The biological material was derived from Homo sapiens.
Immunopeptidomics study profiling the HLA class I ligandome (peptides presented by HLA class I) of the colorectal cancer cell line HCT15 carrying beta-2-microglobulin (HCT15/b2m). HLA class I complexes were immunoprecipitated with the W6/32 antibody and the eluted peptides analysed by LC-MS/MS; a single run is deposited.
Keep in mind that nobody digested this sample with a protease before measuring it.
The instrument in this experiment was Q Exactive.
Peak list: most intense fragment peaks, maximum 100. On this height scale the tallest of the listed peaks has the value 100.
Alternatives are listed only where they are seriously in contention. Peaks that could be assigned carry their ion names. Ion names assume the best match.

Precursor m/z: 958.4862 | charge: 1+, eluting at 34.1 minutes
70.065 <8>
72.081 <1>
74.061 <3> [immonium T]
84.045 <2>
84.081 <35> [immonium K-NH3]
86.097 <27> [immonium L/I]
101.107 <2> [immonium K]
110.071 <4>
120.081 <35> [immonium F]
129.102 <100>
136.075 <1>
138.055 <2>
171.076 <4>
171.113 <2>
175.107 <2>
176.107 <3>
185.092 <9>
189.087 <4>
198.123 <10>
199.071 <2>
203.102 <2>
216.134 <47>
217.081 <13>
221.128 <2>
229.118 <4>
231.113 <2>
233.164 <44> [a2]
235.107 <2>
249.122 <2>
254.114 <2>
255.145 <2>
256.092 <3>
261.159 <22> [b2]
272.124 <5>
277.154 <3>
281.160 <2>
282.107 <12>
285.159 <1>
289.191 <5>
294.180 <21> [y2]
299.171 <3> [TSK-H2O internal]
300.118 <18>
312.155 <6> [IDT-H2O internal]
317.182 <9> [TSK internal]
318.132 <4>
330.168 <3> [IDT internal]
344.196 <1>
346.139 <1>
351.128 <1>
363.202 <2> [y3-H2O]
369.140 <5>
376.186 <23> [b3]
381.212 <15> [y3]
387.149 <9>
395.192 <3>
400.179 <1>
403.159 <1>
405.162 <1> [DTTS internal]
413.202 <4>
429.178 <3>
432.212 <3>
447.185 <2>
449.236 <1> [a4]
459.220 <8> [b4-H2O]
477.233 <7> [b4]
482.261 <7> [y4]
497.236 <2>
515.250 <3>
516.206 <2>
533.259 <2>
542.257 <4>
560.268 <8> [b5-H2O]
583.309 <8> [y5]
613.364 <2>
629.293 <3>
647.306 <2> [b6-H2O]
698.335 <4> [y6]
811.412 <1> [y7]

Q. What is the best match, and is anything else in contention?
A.
1) FIDTTSKF: 99%

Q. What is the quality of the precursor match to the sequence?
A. The theoretical m/z is 958.4880, which gives an error of -1.9 ppm.

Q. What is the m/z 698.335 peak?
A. The peak at m/z 698.335 comes from y6, that is, the last 6 residues (DTTSKF), charge 1+.

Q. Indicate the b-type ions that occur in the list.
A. b2, b3 and b4.

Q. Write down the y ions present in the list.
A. y2, y3, y4, y5, y6 and y7.